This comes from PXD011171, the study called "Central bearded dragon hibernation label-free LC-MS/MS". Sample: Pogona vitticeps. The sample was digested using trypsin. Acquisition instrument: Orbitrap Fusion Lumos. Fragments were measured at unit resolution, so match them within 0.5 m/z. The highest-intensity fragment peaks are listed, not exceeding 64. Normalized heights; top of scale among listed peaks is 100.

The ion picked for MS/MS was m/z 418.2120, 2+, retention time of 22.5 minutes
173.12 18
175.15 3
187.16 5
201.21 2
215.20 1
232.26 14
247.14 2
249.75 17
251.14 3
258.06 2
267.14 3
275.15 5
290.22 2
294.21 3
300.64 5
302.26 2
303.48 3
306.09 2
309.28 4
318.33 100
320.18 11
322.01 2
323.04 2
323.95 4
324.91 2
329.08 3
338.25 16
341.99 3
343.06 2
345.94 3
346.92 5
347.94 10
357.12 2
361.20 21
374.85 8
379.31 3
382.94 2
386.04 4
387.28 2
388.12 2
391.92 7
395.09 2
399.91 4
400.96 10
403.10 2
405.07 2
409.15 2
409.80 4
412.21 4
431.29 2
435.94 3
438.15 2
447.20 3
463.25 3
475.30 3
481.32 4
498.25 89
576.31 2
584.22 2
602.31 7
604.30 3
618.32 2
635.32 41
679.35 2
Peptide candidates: {"SLHHEGR": "firm, 99%"}
Modifications: none | Precursor mass error: -0.2 ppm | Cleavages seen: 5 of 6 | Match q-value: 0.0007 | Taxon: Pogona vitticeps
Marked peaks: 173.12 is a2, 175.15 is y1, 201.21 is b2, 232.26 is y2, 249.75 is y4(2+), 318.33 is y5(2+), 320.18 is b3-H2O, 338.25 is b3, 361.20 is y3, 475.30 is b4, 498.25 is y4, 604.30 is b5, 635.32 is y5